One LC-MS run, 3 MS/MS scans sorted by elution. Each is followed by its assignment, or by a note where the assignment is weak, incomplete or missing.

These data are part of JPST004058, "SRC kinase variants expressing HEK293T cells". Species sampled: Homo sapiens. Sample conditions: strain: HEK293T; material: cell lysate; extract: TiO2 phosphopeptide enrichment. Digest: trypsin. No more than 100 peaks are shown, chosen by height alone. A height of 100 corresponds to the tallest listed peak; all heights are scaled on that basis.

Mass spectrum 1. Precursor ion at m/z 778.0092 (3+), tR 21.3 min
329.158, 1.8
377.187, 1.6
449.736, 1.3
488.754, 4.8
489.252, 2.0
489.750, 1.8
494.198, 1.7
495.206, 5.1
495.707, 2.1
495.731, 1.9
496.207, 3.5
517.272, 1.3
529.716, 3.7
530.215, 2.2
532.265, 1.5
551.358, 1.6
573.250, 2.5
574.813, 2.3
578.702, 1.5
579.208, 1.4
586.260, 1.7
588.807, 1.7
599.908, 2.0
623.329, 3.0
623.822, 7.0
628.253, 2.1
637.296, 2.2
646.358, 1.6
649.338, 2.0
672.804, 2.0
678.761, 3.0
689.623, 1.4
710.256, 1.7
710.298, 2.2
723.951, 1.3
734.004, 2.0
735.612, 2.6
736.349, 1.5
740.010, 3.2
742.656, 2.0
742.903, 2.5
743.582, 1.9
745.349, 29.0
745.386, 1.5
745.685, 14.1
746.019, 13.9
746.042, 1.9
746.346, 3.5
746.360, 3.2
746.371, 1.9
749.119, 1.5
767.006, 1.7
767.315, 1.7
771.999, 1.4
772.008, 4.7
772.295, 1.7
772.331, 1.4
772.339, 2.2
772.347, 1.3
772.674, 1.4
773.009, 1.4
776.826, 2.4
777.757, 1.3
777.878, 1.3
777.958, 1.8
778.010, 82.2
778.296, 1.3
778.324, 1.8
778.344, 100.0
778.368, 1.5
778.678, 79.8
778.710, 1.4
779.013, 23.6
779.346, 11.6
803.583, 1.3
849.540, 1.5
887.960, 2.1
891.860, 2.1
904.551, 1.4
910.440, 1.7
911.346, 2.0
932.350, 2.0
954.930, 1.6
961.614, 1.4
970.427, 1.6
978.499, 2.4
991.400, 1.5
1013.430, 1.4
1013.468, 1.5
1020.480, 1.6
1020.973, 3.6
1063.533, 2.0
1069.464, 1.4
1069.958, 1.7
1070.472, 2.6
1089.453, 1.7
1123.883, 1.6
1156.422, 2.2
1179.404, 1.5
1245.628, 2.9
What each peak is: y6 649.338 | y8^2 +PY(ph) 495.206 | y9 +S(ph) 1156.422 | y9^2 578.702 | y11^2 +SL 678.761 | y18^2 1069.464 | b9^2 488.754 | b10 +S 1063.533 | b10^2 532.265 | b11^2 +L 588.807 | y9-98^2 529.716 | y10-98^2 586.260 | y18-98^2 1020.480 | b4-18 377.187 | b12-98 1245.628 | b12-98^2 623.329 | b18-18^2 1013.430 | prec-98^3 745.349 | prec-18^3 772.008 | prec^3 778.010 | b9^2+i 489.252 | b9^2+2i 489.750 | y8^2+i 495.707 | y9-98^2+i 530.215 | y9^2+i 579.208 | prec-98^3+i 745.685 | prec-98^3+2i 746.019 | prec-98^3+3i 746.360 | prec-18^3+i 772.339 | prec-18^3+2i 772.674 | prec-18^3+3i 773.009 | prec^3+i 778.344 | prec^3+2i 778.678 | prec^3+3i 779.013 | y18-98^2+i 1020.973 | y18^2+i 1069.958
Candidates, best first: {"GHLSRPEAQSLS(ph)PY(ph)TTSANR": 0.75, "GHLSRPEAQSLS(ph)PYTTS(ph)ANR": 0.10}

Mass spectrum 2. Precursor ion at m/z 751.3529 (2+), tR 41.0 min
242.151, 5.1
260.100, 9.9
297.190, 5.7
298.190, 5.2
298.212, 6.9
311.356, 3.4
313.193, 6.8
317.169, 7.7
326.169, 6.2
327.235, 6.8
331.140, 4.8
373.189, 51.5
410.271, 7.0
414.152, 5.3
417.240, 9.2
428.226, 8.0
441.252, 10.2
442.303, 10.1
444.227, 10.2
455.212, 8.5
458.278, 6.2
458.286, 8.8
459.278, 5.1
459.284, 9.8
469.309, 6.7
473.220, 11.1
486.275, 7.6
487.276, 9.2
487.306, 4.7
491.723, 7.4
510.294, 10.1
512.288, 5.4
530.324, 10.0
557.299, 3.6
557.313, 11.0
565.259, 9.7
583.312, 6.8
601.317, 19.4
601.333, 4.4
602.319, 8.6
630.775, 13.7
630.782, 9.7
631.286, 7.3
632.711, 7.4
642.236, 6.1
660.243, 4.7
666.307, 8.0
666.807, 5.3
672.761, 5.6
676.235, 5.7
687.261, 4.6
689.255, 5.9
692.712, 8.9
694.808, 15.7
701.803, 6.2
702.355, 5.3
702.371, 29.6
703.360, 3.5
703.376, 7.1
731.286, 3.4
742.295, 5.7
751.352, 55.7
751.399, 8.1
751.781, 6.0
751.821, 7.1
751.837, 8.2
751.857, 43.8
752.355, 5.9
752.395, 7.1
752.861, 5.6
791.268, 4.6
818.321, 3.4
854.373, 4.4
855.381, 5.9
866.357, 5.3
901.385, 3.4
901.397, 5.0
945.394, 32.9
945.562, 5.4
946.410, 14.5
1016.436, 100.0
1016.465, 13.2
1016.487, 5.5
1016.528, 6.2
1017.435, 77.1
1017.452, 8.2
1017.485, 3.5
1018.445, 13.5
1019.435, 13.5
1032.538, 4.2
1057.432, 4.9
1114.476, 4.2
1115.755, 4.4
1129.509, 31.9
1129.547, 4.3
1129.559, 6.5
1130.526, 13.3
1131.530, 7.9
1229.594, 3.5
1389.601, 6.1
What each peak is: y5 601.317 | y6 +T 702.371 | y7 +Y(ph) 945.394 | y8 +A 1016.436 | y9 +L 1129.509 | y9^2 565.259 | y10^2 +M 630.782 | y11^2 +A 666.307 | y12^2 +G 694.808 | b3 +IGA 242.151 | b4 +M 373.189 | b5 +L 486.275 | b6 +A 557.313 | b8 +Y(ph)T 901.385 | y5-18 583.312 | a5 458.278 | prec^2 751.352 | int. PLD 326.169 | int. PLDE 455.212 | y5+i 602.319 | y10^2+i 631.286 | y11^2+i 666.807 | y6+i 703.376
Candidates, best first: {"IGAMLAY(ph)TPLDEK": 0.99}
Mods: phosphorylation on Y7
Mass error: -1.5 ppm
Share of listed intensity explained: 41%

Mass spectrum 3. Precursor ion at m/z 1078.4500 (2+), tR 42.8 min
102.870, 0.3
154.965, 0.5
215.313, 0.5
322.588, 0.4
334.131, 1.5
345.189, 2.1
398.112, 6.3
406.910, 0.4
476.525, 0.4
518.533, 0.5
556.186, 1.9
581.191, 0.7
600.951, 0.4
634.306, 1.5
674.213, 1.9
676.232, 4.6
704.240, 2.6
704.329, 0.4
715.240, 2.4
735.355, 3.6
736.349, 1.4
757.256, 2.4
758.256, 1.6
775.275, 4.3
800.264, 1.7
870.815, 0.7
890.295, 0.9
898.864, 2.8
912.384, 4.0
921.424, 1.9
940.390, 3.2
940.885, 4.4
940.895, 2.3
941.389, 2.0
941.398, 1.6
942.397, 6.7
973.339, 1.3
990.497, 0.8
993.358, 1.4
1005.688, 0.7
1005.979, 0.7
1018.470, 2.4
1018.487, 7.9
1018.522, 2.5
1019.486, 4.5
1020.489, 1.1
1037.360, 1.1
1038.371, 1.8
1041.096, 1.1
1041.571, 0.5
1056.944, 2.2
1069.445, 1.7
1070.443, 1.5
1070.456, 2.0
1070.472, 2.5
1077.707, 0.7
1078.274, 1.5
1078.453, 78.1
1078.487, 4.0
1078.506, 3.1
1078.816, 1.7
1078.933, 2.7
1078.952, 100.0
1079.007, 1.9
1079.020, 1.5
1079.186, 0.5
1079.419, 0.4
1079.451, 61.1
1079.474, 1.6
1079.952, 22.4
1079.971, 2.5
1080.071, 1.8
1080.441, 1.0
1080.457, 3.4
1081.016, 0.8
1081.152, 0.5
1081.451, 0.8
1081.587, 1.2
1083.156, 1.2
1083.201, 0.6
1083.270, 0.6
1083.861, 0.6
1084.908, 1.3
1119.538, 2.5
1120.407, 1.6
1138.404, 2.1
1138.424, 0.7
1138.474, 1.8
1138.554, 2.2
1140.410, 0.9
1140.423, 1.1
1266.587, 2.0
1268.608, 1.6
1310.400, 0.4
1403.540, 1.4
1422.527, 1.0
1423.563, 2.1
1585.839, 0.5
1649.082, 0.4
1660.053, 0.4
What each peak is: y5 634.306 | y6 +T 735.355 | y7 +W 921.424 | y8 +P 1018.487 | y9 +T 1119.538 | y10 +F 1266.587 | y15^2 940.390 | b5 674.213 | b6 +T 775.275 | b7 +D 890.295 | b8 +F 1037.360 | b9 +T 1138.404 | b6-18 757.256 | b9-18 1120.407 | b11-18 1403.540 | prec-18^2 1069.445 | int. GPY(ph) 398.112 | b6-18+i 758.256 | y15^2+i 940.885 | y15^2+i 940.895 | y15^2+2i 941.389 | y15^2+2i 941.398 | y8+i 1019.486 | y8+2i 1020.489
Candidates, best first: {"FEGPY(ph)TDFTPWTTEEQK": 0.99}
Mods: phosphorylation on Y5
Mass error: +1.4 ppm
Share of listed intensity explained: 15%
From protein: DnaJ homolog subfamily C member 2 (DNAJC2, Q99543)